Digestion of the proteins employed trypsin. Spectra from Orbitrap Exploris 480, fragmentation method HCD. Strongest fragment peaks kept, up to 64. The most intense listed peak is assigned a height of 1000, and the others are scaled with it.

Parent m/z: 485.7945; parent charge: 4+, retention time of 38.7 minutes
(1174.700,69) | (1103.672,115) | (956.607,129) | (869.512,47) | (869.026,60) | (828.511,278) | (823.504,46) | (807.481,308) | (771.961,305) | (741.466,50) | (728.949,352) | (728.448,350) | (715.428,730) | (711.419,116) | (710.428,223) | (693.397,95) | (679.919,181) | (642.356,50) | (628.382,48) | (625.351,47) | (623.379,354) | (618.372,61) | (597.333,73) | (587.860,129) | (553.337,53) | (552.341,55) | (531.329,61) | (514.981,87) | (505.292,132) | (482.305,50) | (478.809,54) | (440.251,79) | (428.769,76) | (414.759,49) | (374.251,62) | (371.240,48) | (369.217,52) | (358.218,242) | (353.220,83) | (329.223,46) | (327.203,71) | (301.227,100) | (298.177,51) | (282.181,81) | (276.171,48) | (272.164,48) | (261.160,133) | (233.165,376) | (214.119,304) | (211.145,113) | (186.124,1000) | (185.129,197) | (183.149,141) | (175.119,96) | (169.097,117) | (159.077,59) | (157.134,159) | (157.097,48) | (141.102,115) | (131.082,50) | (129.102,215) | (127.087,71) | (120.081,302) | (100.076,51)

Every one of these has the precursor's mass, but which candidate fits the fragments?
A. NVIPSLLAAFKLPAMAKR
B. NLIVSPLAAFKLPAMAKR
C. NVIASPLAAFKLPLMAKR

C fits best.

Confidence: 99%
Fragment assignments:
120.081 → immonium F
131.082 → int AS-CO
157.134 → int IA-CO
159.077 → int AS
175.119 → y1+
183.149 → int PL-CO
185.129 → int IA
186.124 → a2+
211.145 → int PL
214.119 → b2+
276.171 → int FK
282.181 → int PLA
298.177 → int SPL
327.203 → b3+
353.220 → int PLAA
358.218 → y6++
374.251 → y3+
414.759 → y7++
478.809 → y8++
505.292 → y4+
514.981 → y14+++
552.341 → y9++
587.860 → y10++
618.372 → y5+
623.379 → y11++
628.382 → int PLAAFK
679.919 → y12++
715.428 → y6+
728.448 → y13++
728.949 → y13++ M+1
771.961 → y14++
807.481 → y15++
828.511 → y7+
956.607 → y8+
1103.672 → y9+